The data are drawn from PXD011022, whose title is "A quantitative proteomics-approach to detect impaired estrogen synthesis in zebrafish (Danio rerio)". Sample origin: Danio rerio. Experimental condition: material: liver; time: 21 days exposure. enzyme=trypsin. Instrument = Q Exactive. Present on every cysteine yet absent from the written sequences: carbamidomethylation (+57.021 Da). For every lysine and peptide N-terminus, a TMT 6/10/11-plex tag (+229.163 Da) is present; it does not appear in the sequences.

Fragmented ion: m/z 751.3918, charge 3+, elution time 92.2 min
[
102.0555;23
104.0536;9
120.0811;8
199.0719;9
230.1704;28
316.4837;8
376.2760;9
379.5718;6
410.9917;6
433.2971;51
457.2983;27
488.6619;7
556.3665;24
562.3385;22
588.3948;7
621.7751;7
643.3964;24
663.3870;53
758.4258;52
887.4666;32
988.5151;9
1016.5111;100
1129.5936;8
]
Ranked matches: {"LNVSDEELESMLTEGK": "99%"}
PTMs: only the fixed ones
Elemental formula: C90[13C]8H164N20[15N]2O35S
Calculated mass: 2251.1659 Da
Precursor mass error: -5.5 ppm
Bonds covered: 11 of 15
Source protein: Myosin light chain 2 Mlc2a (myl7, Q801M3)
Measured neutral mass: 2251.154 Da
Identified fragments:
y1 376.2760
y2 433.2971
y3 562.3385
y4 663.3870
b2 457.2983
b3 556.3665
b4 643.3964
b5 758.4258
b6 887.4666
b7 1016.5111
b8 1129.5936
a7 988.5151
imm E 102.0555
imm M 104.0536
whole tag 230.1704